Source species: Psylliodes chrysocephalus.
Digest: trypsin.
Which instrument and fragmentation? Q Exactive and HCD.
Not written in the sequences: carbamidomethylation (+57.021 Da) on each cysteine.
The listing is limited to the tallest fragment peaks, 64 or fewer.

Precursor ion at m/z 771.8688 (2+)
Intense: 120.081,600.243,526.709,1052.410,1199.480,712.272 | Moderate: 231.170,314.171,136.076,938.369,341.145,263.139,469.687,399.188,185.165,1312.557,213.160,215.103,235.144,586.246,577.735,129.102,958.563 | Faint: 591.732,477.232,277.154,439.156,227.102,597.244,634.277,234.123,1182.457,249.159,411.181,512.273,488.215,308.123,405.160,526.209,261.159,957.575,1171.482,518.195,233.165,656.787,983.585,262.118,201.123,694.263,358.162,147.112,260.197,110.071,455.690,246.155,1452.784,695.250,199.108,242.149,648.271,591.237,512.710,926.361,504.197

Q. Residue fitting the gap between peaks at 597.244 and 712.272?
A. For a gap of 115.028, the match is aspartate (D), with residue mass 115.027.

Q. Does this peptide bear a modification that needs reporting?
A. Nope.

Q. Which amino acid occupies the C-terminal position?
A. L/I, that is, leucine or isoleucine.

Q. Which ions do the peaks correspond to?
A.
| m/z | ion |
|---|---|
| 120.081 | imm. F |
| 600.243 | b10^2 |
| 526.709 | b9^2 |
| 1052.410 | b9 |
| 1199.480 | b10 |
| 712.272 | b6 |
| 231.170 | y2 |
| 938.369 | b8 |
| 341.145 | internal-PEN |
| 469.687 | b8^2 |
| 1312.557 | b11 |
| 213.160 | y2-H2O |
| 591.732 | b10-NH3^2 |
| 439.156 | internal-HDAD |
| 227.102 | internal-PE |
| 597.244 | b5 |
| 234.123 | internal-NF-CO |
| 1182.457 | b10-NH3 |
| 411.181 | b3 |
| 488.215 | internal-PENF |
| 526.209 | b4 |
| 261.159 | internal-FI |
| 1171.482 | a10 |
| 518.195 | b9-NH3^2 |
| 233.165 | internal-FI-CO |
| 656.787 | b11^2 |
| 262.118 | internal-NF |
| 694.263 | b6-H2O |
| 110.071 | imm. H |
| 199.108 | internal-PE-CO |
| 648.271 | b11-NH3^2 |
| 591.237 | b10-H2O^2 |

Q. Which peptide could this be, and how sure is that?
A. CIHDADPENFIVL (99%)

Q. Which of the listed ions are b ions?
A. b3, b4, b5, b6, b8, b9, b10 and b11.

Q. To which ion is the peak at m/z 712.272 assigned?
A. At m/z 712.272: b6, corresponding to the first 6 residues (CIHDAD), charge 1+.

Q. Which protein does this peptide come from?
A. Uncharacterized protein (PSYICH_LOCUS7881, A0A9P0G9J8), residues 129 to 141.

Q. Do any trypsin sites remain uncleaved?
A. None.